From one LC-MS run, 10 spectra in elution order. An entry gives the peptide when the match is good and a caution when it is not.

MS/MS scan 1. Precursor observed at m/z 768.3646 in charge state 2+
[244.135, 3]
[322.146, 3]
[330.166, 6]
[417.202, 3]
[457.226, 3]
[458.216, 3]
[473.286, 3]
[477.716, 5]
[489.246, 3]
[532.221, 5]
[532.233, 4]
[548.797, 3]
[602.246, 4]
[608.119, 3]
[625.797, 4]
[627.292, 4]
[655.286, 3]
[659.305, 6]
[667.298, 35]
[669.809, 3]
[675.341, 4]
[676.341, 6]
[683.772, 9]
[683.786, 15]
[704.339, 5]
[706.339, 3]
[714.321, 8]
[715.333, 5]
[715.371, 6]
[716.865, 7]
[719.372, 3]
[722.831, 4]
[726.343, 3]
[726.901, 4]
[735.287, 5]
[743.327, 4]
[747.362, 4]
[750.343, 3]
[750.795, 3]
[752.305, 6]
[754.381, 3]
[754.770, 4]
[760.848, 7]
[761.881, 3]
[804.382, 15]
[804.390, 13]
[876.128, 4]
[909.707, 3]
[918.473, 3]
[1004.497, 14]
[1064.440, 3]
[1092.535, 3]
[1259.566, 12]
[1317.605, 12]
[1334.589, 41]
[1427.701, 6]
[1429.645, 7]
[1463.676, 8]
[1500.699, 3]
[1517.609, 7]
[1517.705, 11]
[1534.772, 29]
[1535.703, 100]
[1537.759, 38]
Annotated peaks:
y4: 473.286
y6: 675.341
y7: 804.382
y9: 1004.497
b3: 330.166
b5: 532.221
y12-18: 1317.605
y12-18^2: 659.305
b7-18: 714.321
Assignment: SLEDSSIEDSGQLR (fairly confident, 90%)
Chemical formula: C61H102N18O28
Mass error: +2.3 ppm
Explained intensity: 13%
Neutral mass: 1534.715 Da

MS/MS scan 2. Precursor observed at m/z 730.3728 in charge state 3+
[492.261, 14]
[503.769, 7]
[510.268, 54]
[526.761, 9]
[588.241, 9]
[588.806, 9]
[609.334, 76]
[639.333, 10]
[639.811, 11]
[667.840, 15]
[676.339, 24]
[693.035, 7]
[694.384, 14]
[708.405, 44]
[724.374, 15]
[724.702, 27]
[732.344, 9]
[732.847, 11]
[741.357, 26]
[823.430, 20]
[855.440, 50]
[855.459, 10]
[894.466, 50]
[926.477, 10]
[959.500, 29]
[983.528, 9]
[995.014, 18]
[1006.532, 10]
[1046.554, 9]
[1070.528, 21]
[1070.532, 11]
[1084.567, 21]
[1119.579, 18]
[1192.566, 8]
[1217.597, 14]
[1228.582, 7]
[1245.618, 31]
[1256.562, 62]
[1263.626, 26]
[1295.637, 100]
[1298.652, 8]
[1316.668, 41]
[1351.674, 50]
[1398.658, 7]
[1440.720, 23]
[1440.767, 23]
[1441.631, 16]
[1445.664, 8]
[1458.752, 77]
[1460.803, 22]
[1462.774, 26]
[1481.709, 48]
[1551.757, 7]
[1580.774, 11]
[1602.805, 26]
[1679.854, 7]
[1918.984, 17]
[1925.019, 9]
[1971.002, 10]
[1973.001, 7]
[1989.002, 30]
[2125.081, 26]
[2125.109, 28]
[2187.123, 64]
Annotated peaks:
y4: 510.268
y5: 609.334
y6: 708.405
y7: 855.440
y8: 926.477
y10: 1070.528
y12: 1295.637
y15: 1602.805
y18^2: 959.500
y19: 1989.002
y19^2: 995.014
b8: 823.430
b9: 894.466
b11: 1119.579
b12^2: 588.806
b13: 1263.626
b14^2: 667.840
b15: 1481.709
b15^2: 741.357
b16: 1580.774
b17: 1679.854
y4-18: 492.261
y10-64: 1006.532
y10-18^2: 526.761
y12-17^2: 639.811
y19-64: 1925.019
y19-18: 1971.002
b13-18: 1245.618
b14-18: 1316.668
b15-18^2: 732.344
b15-17^2: 732.847
precursor-17^3: 724.702
PQGSAM(+15.99) internal: 588.241
Assignment: AEATTLHVAPQGSAM(+15.99)VVSTFR (confident, 99%)
Chemical formula: C94H153N27O31S
Mass error: +0.9 ppm
Explained intensity: 58%
Neutral mass: 2188.097 Da

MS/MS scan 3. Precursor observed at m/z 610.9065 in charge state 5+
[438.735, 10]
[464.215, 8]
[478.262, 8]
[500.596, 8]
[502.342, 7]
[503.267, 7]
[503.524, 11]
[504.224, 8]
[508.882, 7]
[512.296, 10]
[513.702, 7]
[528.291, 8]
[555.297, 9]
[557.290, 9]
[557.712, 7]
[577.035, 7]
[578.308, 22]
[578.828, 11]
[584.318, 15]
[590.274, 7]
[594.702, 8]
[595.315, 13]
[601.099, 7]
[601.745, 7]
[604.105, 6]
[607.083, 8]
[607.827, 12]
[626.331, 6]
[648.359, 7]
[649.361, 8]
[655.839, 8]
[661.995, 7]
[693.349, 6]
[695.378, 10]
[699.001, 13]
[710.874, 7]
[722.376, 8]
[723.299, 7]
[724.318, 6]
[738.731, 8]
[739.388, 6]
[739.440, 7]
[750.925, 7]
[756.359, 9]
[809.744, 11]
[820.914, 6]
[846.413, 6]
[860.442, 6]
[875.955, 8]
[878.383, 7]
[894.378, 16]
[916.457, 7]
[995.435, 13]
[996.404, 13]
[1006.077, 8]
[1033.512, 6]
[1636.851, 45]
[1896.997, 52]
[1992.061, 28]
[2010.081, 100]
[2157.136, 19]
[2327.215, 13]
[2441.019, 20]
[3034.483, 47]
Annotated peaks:
y6: 695.378
y10^2: 578.308
y13^3: 500.596
y14: 1636.851
y16: 1896.997
y17: 2010.081
y18: 2157.136
y19^3: 738.731
b6: 723.299
b8: 894.378
y17-18: 1992.061
b5-18: 590.274
Assignment: M(+15.99)PVTYDNGFLFIHTDKPVYTPHQSVK (fairly confident, 90%)
Chemical formula: C141H208N34O40S
Mass error: -1.5 ppm
Explained intensity: 40%
Neutral mass: 3049.496 Da

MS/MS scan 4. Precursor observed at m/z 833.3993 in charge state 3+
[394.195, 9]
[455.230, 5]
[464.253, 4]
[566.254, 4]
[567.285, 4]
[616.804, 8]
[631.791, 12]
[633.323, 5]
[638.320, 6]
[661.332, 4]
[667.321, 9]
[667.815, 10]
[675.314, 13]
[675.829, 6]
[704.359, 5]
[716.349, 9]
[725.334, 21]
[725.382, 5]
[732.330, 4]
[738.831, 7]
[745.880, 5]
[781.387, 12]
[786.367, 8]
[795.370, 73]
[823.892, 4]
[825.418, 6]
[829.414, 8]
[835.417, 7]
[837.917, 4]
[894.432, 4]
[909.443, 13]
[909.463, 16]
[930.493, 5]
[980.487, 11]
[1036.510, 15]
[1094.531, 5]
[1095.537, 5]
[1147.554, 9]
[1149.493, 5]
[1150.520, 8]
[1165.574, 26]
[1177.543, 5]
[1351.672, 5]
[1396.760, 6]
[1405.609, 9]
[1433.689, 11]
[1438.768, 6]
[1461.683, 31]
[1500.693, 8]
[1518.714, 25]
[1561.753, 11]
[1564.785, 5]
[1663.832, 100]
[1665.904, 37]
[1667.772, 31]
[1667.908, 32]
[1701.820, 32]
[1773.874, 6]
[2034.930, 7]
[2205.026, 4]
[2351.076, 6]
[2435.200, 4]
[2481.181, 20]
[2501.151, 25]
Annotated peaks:
y4: 464.253
y6: 725.334
y8: 909.443
y8^2: 455.230
y9: 980.487
y11: 1165.574
b10^2: 567.285
b11^2: 631.791
b12^2: 667.321
b13: 1461.683
b14: 1518.714
b15^2: 795.370
b17: 1773.874
b19: 2034.930
b21: 2205.026
y6-64: 661.332
b14-18: 1500.693
b15-18^2: 786.367
b21-17^2: 1094.531
a13: 1433.689
Assignment: LPEFGHFASFEAQGALANM(+15.99)AVM(+15.99)K (fairly confident, 90%)
Chemical formula: C112H168N28O33S2
Mass error: -0.4 ppm
Explained intensity: 35%
Neutral mass: 2497.176 Da

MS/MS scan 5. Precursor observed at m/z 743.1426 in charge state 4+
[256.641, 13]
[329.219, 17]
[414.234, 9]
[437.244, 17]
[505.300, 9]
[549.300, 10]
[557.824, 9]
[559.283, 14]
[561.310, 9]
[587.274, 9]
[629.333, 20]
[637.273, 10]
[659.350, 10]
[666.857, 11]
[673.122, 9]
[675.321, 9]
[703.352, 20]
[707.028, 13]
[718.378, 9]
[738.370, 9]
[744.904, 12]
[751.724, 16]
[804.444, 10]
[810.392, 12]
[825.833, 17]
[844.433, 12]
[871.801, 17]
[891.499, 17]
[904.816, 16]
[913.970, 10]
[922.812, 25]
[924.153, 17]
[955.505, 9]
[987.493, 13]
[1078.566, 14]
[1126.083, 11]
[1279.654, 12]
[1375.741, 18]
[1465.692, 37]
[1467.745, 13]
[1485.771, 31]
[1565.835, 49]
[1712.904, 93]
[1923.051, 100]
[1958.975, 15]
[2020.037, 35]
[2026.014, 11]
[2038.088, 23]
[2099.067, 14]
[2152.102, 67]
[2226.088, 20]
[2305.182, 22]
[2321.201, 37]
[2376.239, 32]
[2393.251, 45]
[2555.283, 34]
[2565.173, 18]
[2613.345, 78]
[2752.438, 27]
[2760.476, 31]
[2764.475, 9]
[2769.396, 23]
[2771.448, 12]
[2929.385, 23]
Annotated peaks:
y8: 891.499
y14: 1565.835
y15: 1712.904
y17: 1923.051
y19: 2152.102
y20^2: 1126.083
y22: 2393.251
y24: 2613.345
y24^3: 871.801
y25^3: 904.816
y26: 2769.396
b5: 414.234
b21: 2226.088
y3-17: 329.219
y8-18^2: 437.244
y12-17^2: 629.333
y18-17: 2020.037
y21-17: 2305.182
y22-17: 2376.239
y26-17: 2752.438
b6-18: 559.283
b22-18: 2321.201
Assignment: SLGVGYAAVDNPIFYKPNTAM(+15.99)LLGDAKK (fairly confident, 90%)
Chemical formula: C135H213N33O40S
Mass error: +1.5 ppm
Explained intensity: 55%
Neutral mass: 2968.541 Da

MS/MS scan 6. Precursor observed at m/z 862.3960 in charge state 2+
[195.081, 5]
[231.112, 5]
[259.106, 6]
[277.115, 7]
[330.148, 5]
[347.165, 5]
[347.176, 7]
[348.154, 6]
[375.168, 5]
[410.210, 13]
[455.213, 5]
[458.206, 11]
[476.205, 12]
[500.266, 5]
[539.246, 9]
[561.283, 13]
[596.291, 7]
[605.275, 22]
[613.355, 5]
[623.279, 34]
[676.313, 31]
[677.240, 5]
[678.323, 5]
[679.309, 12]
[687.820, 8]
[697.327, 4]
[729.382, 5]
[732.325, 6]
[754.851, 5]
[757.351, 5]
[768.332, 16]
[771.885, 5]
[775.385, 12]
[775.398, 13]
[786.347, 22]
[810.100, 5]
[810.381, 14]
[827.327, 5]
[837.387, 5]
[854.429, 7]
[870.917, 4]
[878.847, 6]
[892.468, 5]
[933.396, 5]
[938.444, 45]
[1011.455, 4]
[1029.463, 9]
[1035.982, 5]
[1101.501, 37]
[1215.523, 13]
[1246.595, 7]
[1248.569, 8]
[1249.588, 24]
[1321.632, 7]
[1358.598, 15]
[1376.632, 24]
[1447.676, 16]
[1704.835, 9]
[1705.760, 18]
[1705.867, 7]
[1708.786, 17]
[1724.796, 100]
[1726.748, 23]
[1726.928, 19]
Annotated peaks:
y5: 561.283
y6: 676.313
y7: 775.385
y8: 938.444
y9: 1101.501
y10: 1248.569
y11: 1376.632
y12: 1447.676
b2: 277.115
b3: 348.154
b4: 476.205
b5: 623.279
b6: 786.347
b2-18: 259.106
b3-18: 330.148
b4-18: 458.206
b5-18: 605.275
b6-18: 768.332
Assignment: EFAQFYYVDELDGK (confident, 99%)
Chemical formula: C81H110N16O26
Mass error: -0.2 ppm
Explained intensity: 41%
Neutral mass: 1722.777 Da

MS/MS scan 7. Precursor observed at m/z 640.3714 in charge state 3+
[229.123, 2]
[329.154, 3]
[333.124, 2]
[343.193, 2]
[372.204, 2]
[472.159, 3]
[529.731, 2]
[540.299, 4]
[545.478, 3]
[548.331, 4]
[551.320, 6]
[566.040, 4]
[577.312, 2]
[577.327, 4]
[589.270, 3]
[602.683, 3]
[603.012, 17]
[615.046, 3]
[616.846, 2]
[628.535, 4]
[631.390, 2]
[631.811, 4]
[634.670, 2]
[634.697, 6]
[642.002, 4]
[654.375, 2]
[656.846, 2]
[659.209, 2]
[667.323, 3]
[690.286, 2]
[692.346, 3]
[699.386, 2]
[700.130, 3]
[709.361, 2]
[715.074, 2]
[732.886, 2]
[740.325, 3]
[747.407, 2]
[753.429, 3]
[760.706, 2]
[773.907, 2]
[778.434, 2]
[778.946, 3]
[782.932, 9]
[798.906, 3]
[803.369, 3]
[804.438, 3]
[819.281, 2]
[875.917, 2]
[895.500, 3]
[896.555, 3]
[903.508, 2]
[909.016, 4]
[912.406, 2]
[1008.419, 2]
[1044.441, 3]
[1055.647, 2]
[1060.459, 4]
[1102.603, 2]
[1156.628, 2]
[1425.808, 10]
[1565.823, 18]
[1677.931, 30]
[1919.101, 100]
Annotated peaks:
y4: 540.299
y7: 895.500
y13^2: 782.932
y14: 1677.931
y15^2: 903.508
y15^3: 602.683
b8: 896.555
b10^2: 577.327
y13-18^2: 773.907
precursor-17^3: 634.697
precursor: 1919.101
Assignment: LKLPTETLQELLDLHR (fairly confident, 90%)
Chemical formula: C86H147N23O26
Mass error: +1.9 ppm
Explained intensity: 48%
Neutral mass: 1918.092 Da

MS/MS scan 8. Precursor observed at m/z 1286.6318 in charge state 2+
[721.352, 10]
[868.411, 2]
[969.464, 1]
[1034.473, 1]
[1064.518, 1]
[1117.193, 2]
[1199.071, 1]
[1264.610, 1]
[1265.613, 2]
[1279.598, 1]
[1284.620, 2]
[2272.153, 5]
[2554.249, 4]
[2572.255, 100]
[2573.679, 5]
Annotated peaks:
y6: 721.352
y7: 868.411
y8: 969.464
b11: 1264.610
precursor: 2572.255
b11 13C: 1265.613
Assignment: VILAEFNYNAEPLETFPFDQSK (tentative, 60%)
Neutral mass: 2571.249 Da

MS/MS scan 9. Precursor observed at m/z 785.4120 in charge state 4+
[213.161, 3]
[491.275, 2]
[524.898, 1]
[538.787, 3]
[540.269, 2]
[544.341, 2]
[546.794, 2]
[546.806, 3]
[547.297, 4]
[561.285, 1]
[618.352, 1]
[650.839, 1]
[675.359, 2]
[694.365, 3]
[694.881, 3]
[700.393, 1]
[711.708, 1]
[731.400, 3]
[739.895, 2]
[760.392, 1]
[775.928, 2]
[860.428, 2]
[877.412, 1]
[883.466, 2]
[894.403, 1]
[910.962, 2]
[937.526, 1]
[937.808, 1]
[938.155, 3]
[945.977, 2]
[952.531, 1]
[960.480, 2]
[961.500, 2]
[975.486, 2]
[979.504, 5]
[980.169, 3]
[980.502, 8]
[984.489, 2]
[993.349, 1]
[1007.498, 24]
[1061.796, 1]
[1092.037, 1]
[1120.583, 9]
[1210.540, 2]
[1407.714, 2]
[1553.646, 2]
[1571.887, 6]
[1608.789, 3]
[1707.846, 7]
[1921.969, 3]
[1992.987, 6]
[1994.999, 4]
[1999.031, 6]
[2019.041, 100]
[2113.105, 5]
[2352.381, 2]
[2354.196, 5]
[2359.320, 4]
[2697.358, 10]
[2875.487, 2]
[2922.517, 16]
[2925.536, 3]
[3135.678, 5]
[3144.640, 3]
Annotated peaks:
y6: 731.400
y14: 1608.789
y15: 1707.846
y16^2: 910.962
y17: 1921.969
y17^2: 961.500
y18: 2019.041
y20^3: 760.392
y25^3: 980.169
b7: 860.428
b8: 1007.498
b9: 1120.583
b11-18^2: 650.839
a8: 979.504
IV internal: 213.161
y25^3 13C: 980.502
Assignment: SIIM(+15.99)RENFIPTIVNFSAEEISDAIREK (fairly confident, 90%)
Chemical formula: C138H224N36O45S
Mass error: +3.9 ppm
Explained intensity: 55%
Neutral mass: 3137.619 Da

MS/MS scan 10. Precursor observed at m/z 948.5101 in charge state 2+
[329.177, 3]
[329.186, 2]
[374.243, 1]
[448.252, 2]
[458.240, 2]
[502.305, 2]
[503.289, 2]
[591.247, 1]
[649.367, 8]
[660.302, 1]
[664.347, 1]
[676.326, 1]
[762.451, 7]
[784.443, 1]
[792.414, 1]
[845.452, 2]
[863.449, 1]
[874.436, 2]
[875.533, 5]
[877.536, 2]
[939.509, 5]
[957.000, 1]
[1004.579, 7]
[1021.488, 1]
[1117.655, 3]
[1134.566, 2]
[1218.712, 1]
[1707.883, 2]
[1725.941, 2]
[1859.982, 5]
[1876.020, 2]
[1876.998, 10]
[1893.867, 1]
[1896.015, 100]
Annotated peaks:
y3: 374.243
y4: 502.305
y5: 649.367
y6: 762.451
y7: 875.533
y8: 1004.579
y9: 1117.655
y10: 1218.712
y15^2: 863.449
b4: 329.186
b10: 1021.488
b11: 1134.566
y15-18: 1707.883
b5-18: 458.240
b7-18: 660.302
b9-18: 874.436
precursor-18^2: 939.509
precursor: 1896.015
EIIF internal: 503.289
Assignment: GLGTFDSTIEIIFQNLK (confident, 99%)
Chemical formula: C87H138N20O27
Mass error: +0.9 ppm
Explained intensity: 82%
Neutral mass: 1895.006 Da

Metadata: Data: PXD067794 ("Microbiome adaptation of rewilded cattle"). Species: Bos taurus. Conditions of this sample: material: feces; setting: rewilded free-ranging herd, forest and coastal foraging; extract: microbial cell protein, in-gel tryptic digest. The peptides result from digestion with trypsin. The experiment used timsTOF Pro as its mass spectrometer.